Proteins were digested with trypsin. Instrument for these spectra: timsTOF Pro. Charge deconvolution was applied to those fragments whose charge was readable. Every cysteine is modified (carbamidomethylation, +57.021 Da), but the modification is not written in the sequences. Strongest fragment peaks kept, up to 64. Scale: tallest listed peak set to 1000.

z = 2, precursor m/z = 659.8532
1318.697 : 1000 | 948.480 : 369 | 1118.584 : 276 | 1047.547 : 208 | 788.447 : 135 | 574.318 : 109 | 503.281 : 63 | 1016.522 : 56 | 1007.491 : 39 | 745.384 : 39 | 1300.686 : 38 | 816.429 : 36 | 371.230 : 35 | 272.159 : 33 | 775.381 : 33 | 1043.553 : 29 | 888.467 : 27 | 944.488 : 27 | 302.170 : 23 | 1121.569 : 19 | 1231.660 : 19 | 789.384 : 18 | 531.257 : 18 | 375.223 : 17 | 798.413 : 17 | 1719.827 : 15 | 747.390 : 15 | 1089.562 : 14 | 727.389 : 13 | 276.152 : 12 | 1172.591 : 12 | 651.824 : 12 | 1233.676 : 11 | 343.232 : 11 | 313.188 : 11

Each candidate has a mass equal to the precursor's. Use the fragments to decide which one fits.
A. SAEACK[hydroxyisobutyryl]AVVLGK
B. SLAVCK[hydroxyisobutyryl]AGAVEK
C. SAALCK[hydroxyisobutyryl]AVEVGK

Answer: B

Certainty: good, 90%
Annotation: 1318.697 [precursor], 948.480 [y8], 1118.584 [y10], 1047.547 [y9], 788.447 [y7], 574.318 [y6], 503.281 [y5], 745.384 [b6], 816.429 [b7], 371.230 [b4], 272.159 [b3], 1043.553 [b10], 944.488 [b9], 1231.660 [y11], 531.257 [b5], 375.223 [y3], 798.413 [b7-18], 727.389 [b6-18], 276.152 [y2], 1172.591 [b11], 343.232 [a4]